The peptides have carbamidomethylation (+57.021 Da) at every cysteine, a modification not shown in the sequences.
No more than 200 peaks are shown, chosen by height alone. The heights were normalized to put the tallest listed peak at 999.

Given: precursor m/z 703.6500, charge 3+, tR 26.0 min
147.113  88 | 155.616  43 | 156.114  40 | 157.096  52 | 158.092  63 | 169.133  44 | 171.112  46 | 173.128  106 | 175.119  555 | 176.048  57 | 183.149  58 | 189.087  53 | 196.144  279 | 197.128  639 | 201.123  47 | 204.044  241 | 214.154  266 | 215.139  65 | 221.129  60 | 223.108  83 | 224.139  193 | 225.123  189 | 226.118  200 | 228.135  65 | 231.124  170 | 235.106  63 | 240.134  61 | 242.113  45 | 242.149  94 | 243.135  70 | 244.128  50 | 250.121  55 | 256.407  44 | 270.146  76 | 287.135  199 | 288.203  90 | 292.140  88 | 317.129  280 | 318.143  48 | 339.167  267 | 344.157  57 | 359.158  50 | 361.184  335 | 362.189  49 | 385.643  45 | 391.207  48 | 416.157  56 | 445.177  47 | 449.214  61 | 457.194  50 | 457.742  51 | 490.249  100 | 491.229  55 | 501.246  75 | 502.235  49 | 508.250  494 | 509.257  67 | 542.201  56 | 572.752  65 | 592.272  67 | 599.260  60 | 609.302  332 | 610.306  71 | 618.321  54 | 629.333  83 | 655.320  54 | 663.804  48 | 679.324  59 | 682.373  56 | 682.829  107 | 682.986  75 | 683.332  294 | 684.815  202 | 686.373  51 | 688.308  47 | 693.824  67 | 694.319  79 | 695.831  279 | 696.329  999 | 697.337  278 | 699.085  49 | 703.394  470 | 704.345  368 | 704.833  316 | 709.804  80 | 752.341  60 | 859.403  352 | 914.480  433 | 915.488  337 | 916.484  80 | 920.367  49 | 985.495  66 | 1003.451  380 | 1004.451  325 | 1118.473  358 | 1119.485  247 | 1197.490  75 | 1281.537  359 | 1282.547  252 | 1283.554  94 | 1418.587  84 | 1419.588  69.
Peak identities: y1 = 175.12, y3 = 361.18, y4 = 508.25, y5 = 609.30, y6 = 696.33, y7 = 859.40, y9 = 1003.45, y9(2+) = 502.24, y10 = 1118.47, y11 = 1281.54, y12 = 1418.59, y12(2+) = 709.80, b2 = 243.14, y1-NH3 = 158.09, y2-NH3 = 287.14, y3-NH3 = 344.16, y4-H2O = 490.25, y4-NH3 = 491.23, y5-NH3 = 592.27, b2-H2O = 225.12, b3-H2O = 339.17, a2 = 215.14, internal-ST = 189.09, internal-LN = 228.14, internal-HYD = 416.16, internal-NYK[+43.0058] = 449.21, y3+i = 362.19, y4+i = 509.26, y5+i = 610.31, y6+i = 697.34, y9+i = 1004.45, y10+i = 1119.49, y11+i = 1282.55, y11+2i = 1283.55, y12+i = 1419.59
Best hit: Q[+0.9840]LNYK[+43.0058]HYDGSYSTFGER
Match confidence: tentative, 55%
Close rivals: [+43.0058]-QLN[+0.9840]YKHYDGSYSTFGER (doubtful, 25%); [+43.0058]-Q[+0.9840]LNYKHYDGSYSTFGER (doubtful, 10%)
The doubt is over which residue is modified.
Protein match: Alpha-2-macroglobulin (A2M, P01023)
Protein positions: 1015-1031
Taxon: Homo sapiens

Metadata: The sample material stems from Homo sapiens. Conditions of this sample: material: lung tissue; clinical group: lung squamous cell carcinoma tumor; method: label-free LC-MS/MS, Q Exactive, basic reversed-phase fractionation; fraction: bRPLC fraction 02. The peptides come from proteins digested with trypsin. How were the ions fragmented? By HCD.